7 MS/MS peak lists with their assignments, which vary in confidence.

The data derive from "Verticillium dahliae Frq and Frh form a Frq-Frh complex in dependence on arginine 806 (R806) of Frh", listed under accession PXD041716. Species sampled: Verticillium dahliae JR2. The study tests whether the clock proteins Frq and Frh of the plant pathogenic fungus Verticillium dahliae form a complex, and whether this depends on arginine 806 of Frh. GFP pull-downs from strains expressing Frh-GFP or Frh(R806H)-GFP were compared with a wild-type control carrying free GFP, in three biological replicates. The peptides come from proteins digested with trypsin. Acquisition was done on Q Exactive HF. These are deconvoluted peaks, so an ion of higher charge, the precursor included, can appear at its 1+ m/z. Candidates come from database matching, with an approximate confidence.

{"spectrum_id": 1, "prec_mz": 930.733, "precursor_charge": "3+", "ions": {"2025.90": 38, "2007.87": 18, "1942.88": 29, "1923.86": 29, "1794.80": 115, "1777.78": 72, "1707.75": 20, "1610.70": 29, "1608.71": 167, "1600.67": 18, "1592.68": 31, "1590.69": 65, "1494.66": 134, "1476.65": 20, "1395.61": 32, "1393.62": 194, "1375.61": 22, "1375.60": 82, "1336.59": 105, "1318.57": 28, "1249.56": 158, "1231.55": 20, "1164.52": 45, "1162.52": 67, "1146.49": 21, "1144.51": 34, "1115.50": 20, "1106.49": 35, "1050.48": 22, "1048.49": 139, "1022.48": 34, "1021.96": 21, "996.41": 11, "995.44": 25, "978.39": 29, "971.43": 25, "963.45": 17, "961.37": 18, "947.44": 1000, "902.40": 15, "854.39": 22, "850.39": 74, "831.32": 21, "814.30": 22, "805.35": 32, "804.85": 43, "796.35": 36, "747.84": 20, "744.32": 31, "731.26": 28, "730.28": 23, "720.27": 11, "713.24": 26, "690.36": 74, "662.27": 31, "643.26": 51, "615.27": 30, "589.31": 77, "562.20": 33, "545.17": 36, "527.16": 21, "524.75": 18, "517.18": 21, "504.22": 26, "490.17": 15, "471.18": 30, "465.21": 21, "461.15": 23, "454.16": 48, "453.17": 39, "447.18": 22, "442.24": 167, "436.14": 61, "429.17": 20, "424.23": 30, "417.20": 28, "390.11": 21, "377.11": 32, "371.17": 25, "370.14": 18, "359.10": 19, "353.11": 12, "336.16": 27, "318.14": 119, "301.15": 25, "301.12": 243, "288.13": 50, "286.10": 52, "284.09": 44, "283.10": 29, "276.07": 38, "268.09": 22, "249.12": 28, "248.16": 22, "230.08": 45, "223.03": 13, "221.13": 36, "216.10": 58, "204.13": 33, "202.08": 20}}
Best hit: ANDC(cam)TWTFSVNTGSSNTPC(cam)TFH(cam)TK
Confidence: favoured, 75%
Competing matches: anything else (outside chance, 25%)
Fragment matches: y7 (947.44) | b3 (301.12) | y12 (1393.62) | y14 (1608.71) | y3 (442.24) | y10 (1249.56) | y8 (1048.49) | y13 (1494.66) | internal TFS-H2O (318.14) | y16 (1794.80) | y11 (1336.59) | y4 (589.31) | y5 (690.36) | y6 (850.39) | y16-NH3 (1777.78) | y9 (1162.52) | y14-H2O (1590.69) | internal NT (216.10) | internal TW (288.13) | internal ND (230.08) | b3-NH3 (284.09) | y14(2+) (804.85) | y18-NH3 (2025.90) | internal DC(cam) (276.07) | b5-NH3 (545.17) | internal TF-CO (221.13) | y14-NH3(2+) (796.35) | y19-NH3(2+) (1106.49) | y9-H2O (1144.51) | b5 (562.20) | internal DC(cam)T (377.11) | y3-H2O (424.23) | y17-H2O (1923.86) | b8-H2O (978.39) | b3-H2O (283.10) | y11-H2O (1318.57) | internal TF (249.12) | internal TFS (336.16) | y17(2+) (971.43) | internal SVN (301.15) | b4 (461.15) | y12-H2O (1375.61) | y2 (248.16) | y15(2+) (854.39) | b7-H2O (831.32) | y18(2+) (1021.96) | y7-H2O(2+) (465.21) | internal NDC(cam) (390.11) | y15 (1707.75) | internal SN (202.08) | y13(2+) (747.84) | y10-H2O (1231.55) | y13-H2O (1476.65) | internal DC(cam)T-H2O (359.10) | y8(2+) (524.75)

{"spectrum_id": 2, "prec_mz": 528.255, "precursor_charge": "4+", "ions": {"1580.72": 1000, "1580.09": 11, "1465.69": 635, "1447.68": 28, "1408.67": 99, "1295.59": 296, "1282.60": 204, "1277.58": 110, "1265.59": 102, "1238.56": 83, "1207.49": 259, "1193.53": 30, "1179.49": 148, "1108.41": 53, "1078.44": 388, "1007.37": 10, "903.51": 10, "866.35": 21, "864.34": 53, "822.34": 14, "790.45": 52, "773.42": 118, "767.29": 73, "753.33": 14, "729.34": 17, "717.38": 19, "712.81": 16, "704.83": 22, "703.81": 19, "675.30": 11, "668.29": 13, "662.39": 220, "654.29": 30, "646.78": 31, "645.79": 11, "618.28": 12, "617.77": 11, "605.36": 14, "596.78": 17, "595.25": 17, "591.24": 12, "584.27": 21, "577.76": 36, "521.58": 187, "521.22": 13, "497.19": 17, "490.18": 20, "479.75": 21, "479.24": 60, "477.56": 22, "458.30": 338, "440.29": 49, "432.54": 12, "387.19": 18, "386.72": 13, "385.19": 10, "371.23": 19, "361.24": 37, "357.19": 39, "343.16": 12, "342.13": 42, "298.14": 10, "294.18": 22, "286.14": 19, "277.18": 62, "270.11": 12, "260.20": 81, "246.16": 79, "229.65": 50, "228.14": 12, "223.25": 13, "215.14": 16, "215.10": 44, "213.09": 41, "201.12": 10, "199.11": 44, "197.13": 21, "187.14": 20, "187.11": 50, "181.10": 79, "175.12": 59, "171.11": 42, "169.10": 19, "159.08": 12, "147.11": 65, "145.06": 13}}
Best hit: VDATLNDVPDEIQGFPTIK and a calcium ion in place of two protons (+37.947 Da), position not fixed by the fragments
Confidence: probable, 90%
Competing matches: none
Fragment matches: b10 (1078.44) | y4 (458.30) | b11 (1207.49) | y6 (662.39) | y11 (1282.60) | a11 (1179.49) | y7-NH3 (773.42) | y2 (260.20) | y1 (147.11) | y7 (790.45) | y4(2+) (229.65) | a2 (187.11) | y4-H2O (440.29) | b2 (215.10) | y3 (361.24) | y5-H2O(2+) (294.18) | y10-H2O(2+) (584.27) | b3 (286.14) | b4 (387.19) | b7 (729.34) | y7-H2O(2+) (386.72) | internal LND (343.16)

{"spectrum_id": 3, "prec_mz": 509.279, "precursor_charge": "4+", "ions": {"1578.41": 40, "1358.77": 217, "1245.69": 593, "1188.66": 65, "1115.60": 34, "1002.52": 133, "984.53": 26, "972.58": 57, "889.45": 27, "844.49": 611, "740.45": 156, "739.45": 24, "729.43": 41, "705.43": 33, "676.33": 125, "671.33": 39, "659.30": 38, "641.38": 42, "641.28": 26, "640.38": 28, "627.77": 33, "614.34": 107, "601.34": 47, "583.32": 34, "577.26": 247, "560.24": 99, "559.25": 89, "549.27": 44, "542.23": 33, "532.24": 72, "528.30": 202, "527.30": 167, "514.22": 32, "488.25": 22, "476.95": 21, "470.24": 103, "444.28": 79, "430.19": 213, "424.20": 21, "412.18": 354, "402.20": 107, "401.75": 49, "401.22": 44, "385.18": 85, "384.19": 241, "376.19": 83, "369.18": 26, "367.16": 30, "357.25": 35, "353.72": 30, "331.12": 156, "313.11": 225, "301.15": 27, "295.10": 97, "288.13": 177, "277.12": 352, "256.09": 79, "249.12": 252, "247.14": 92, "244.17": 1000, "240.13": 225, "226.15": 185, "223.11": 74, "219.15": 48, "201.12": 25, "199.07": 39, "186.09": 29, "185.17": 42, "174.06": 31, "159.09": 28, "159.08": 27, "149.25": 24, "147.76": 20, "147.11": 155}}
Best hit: ESNVFVIGSEKPW(kyn)ISLPK
Confidence: probable, 85%
Competing matches: anything else (outside chance, 15%)
Fragment matches: y2 (244.17) | y7 (844.49) | y11 (1245.69) | b4-H2O (412.18) | b5 (577.26) | b3-H2O (313.11) | y12 (1358.77) | b4 (430.19) | y2-H2O (226.15) | internal PW(kyn) (288.13) | b3 (331.12) | y1 (147.11) | b6 (676.33) | y11-H2O(2+) (614.34) | a4 (402.20) | b5-NH3 (560.24) | internal VF (247.14) | b5-H2O (559.25) | y4 (444.28) | y10 (1188.66) | y8 (972.58) | internal VF-CO (219.15) | internal PW(kyn)ISL (601.34) | internal PW(kyn)I (401.22) | a5 (549.27) | y13(2+) (729.43) | b2-H2O (199.07) | b6-NH3 (659.30) | y3 (357.25) | imm(W) (159.09) | internal SNV (301.15) | internal IS (201.12) | internal PW(kyn)IS (488.25)

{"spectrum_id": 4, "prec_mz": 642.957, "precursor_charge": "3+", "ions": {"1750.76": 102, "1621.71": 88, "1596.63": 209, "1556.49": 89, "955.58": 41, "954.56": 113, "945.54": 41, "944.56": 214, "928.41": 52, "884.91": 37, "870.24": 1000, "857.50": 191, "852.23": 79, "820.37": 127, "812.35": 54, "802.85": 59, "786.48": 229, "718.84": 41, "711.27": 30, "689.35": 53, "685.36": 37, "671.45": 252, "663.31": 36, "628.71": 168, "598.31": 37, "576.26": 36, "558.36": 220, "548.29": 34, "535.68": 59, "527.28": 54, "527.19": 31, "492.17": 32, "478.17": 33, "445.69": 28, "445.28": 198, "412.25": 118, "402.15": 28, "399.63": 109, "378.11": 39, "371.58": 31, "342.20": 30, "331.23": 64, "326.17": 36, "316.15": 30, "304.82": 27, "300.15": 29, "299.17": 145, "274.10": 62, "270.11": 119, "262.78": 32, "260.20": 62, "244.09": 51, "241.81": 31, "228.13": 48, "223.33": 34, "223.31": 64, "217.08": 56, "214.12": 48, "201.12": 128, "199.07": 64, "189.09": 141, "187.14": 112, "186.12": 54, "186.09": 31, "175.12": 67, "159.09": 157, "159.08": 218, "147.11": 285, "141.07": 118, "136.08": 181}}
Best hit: ASENAEDDISADLLNAIK and a calcium ion in place of two protons (+37.947 Da), position not fixed by the fragments
Confidence: probable, 90%
Competing matches: none
Fragment matches: b8 (870.24) | y1 (147.11) | y6 (671.45) | y7 (786.48) | y5 (558.36) | b2 (159.08) | y9 (944.56) | b15 (1596.63) | y4 (445.28) | y8 (857.50) | internal LNA (299.17) | internal SE-CO (189.09) | internal IS (201.12) | y15(2+) (820.37) | b3-H2O (270.11) | b2-H2O (141.07) | internal LLNA (412.25) | y16-H2O (1750.76) | y15-H2O (1621.71) | b8-H2O (852.23) | internal SE-H2O (199.07) | y3 (331.23) | y2 (260.20) | internal SAD (274.10) | internal SE (217.08) | y17(2+) (928.41) | internal EN (244.09) | internal LN (228.13) | y13-H2O(2+) (718.84) | y16(2+) (884.91) | y12(2+) (663.31) | internal NA (186.09) | internal DLL (342.20)

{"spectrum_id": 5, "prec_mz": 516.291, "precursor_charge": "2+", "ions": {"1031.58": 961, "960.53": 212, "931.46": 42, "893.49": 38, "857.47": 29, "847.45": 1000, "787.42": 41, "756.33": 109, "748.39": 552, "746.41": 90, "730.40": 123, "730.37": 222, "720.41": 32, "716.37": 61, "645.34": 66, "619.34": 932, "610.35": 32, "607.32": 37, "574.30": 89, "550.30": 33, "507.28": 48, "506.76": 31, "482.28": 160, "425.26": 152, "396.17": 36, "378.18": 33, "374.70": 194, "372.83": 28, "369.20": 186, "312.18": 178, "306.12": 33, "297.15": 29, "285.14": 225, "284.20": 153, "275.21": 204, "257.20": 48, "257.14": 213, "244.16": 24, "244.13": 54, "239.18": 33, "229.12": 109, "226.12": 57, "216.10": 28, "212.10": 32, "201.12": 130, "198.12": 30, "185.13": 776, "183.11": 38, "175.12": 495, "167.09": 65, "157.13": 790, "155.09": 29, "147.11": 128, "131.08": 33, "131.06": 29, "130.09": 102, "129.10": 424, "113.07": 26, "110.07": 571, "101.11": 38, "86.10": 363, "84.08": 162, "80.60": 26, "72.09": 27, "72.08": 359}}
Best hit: ALVEH(cam)IHR
Confidence: uncertain, 50%
Competing matches: ALVEHIH(cam)R (outside chance, 20%); anything else (outside chance, 30%)
Fragment matches, taking the likeliest candidate: y6 (847.45) | parent (1031.58) | y4 (619.34) | a2 (157.13) | b2 (185.13) | imm(H) (110.07) | y5 (748.39) | y1 (175.12) | imm(L/I) (86.10) | imm(V) (72.08) | y5-H2O (730.37) | y7 (960.53) | y5(2+) (374.70) | y2 (312.18) | b3 (284.20) | y3 (425.26) | internal VE-CO (201.12) | internal VE (229.12) | parent-H2O(2+) (507.28) | b5 (607.32) | b7 (857.47)

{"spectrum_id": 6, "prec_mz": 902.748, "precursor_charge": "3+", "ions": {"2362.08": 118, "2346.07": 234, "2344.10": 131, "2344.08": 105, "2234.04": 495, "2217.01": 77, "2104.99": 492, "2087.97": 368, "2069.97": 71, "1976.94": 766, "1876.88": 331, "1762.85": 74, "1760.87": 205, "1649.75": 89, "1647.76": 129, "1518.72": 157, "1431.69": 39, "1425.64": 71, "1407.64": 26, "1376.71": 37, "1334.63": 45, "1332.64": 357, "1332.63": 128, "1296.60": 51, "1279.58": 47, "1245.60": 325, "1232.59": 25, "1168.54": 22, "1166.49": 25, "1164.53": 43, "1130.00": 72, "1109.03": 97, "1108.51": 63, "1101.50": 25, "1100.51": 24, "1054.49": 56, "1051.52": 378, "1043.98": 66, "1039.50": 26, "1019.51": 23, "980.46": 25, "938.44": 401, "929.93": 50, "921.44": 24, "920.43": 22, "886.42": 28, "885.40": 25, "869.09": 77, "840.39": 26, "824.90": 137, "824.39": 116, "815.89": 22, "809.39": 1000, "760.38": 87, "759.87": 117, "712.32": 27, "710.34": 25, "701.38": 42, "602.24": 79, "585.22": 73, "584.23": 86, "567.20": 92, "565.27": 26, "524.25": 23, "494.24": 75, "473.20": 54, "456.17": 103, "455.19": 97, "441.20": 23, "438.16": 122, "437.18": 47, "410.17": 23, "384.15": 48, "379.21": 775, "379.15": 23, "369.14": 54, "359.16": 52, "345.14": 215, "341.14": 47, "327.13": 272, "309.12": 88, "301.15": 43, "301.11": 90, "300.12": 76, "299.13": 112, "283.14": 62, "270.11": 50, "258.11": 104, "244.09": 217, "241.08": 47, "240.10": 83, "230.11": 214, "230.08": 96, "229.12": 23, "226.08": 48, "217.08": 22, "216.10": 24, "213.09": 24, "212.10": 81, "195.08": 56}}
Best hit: GDATQEQTDIESVSH(cam)LEPFADGFR
Confidence: probable, 90%
Competing matches: none
Fragment matches: y7 (809.39) | y3 (379.21) | y17 (1976.94) | y19 (2234.04) | y18 (2104.99) | y8 (938.44) | y9 (1051.52) | y18-NH3 (2087.97) | y11 (1332.64) | y10 (1245.60) | b4-H2O (327.13) | b3 (244.09) | b4 (345.14) | internal TQ (230.11) | y15 (1760.87) | y13 (1518.72) | y14(2+) M+1 (824.90) | y14 (1647.76) | y20 (2362.08) | y13(2+) (759.87) | y14(2+) (824.39) | y20-H2O (2344.08) | internal QE (258.11) | b5-NH3 (456.17) | b5-H2O (455.19) | b6-H2O (584.23) | internal QE-H2O (240.10) | internal TQ-H2O (212.10) | b6 (602.24) | y19-NH3 (2217.01) | y4 (494.24) | b6-NH3 (585.22) | y18-H2O(2+) (1043.98) | y19-H2O(2+) (1108.51) | y5(2+) (283.14) | b5 (473.20) | internal TQE (359.16) | y16-NH3(2+) (929.93) | b3-H2O (226.08) | internal TQE-H2O (341.14) | internal ATQ (301.15) | b21(2+) (1164.53) | y12 (1431.69) | y5 (565.27) | y17-NH3(2+) (980.46) | a3 (216.10) | y8-H2O M+1 (921.44) | internal SH(cam)LE (524.25) | internal DI (229.12) | y14-NH3(2+) (815.89) | y8-H2O (920.43) | internal TD (217.08)

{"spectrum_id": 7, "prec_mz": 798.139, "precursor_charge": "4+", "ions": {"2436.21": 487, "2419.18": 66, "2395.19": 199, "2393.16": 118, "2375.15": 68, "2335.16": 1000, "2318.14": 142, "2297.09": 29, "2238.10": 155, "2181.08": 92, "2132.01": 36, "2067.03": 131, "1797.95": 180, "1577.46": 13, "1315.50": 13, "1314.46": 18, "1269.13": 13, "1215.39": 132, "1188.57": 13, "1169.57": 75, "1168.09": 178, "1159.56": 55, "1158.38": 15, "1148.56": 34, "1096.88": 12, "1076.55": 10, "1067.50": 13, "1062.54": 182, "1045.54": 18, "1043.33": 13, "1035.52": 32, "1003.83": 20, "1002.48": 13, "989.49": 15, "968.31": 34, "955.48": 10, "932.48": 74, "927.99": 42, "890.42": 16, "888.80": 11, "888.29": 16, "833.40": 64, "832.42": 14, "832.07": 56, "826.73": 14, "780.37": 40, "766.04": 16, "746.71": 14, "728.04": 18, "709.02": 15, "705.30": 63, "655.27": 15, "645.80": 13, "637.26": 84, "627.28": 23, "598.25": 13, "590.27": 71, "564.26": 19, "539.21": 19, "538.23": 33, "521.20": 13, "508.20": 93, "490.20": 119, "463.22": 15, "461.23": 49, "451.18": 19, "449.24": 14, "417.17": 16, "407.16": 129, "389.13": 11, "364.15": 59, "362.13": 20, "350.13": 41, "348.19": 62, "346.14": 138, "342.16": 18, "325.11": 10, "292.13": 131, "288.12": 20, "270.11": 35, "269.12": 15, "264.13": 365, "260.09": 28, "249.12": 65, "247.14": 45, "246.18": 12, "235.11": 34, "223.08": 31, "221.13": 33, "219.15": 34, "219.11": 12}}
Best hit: (cam)-YADTFVTPNGPGDARPTAQQIVKDEGAEGK
Confidence: favoured, 70%
Competing matches: anything else (outside chance, 30%)
Fragment matches: y23 (2335.16) | y24 (2436.21) | a2 (264.13) | y21(2+) (1062.54) | y17 (1797.95) | y23(2+) (1168.09) | y22 (2238.10) | y23-NH3 (2318.14) | internal DTF-H2O (346.14) | b2 (292.13) | y20 (2067.03) | b3 (407.16) | b4-H2O (490.20) | b4 (508.20) | b5-H2O (637.26) | y9 (932.48) | y6 (590.27) | y24-NH3 (2419.18) | internal TF (249.12) | y8 (833.40) | y7 (705.30) | internal TFV (348.19) | internal DTF (364.15) | y23-NH3(2+) (1159.56) | y5 (461.23) | internal FV (247.14) | internal PGD (270.11) | internal FV-CO (219.15) | internal TF-CO (221.13) | internal PNGPGD (538.23) | a5 (627.28) | internal ADT (288.12) | y10 (1045.54) | b5 (655.27) | internal PNG (269.12) | internal DTFV (463.22) | y22(3+) (746.71) | internal TFVT (449.24)